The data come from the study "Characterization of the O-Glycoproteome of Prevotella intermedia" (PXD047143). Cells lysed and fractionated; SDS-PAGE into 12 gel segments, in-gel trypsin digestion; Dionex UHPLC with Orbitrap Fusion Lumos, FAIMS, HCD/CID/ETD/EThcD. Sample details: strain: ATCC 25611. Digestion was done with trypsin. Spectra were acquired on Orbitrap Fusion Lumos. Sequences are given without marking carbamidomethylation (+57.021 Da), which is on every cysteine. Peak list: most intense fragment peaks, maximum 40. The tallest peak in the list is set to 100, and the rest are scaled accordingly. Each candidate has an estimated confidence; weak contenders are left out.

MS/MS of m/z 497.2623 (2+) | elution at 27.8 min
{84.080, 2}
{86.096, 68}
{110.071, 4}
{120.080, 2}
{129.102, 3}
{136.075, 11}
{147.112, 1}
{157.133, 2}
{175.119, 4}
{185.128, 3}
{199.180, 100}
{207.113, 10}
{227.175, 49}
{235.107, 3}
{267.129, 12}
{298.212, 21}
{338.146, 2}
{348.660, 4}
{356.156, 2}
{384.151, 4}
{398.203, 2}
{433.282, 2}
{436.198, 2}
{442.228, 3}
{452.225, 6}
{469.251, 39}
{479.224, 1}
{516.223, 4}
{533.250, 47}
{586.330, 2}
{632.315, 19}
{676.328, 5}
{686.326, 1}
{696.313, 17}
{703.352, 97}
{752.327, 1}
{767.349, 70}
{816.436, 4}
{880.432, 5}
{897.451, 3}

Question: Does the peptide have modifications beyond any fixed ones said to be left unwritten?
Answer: The answer is yes: oxidation on M7.

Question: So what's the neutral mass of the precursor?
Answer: Neutral mass = 2 × (m/z − 1.00728) = 992.510 Da.

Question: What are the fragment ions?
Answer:
Imm-L/I: 86.096
Imm-Y: 136.075
int(IA-CO): 157.133
y1: 175.119
int(IA): 185.128
a2: 199.180
int(AY-CO): 207.113
b2: 227.175
int(AY): 235.107
y4++: 267.129
b3: 298.212
y5++: 348.660
y3: 436.198
y4-CH4SO: 469.251
y4-NH3: 516.223
y4: 533.250
y5-CH4SO: 632.315
y5: 696.313
y6-CH4SO: 703.352
y6: 767.349
y7-CH4SO: 816.436
y7: 880.432

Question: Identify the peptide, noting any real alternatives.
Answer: LIAYPNM[+15.9949]R [99%]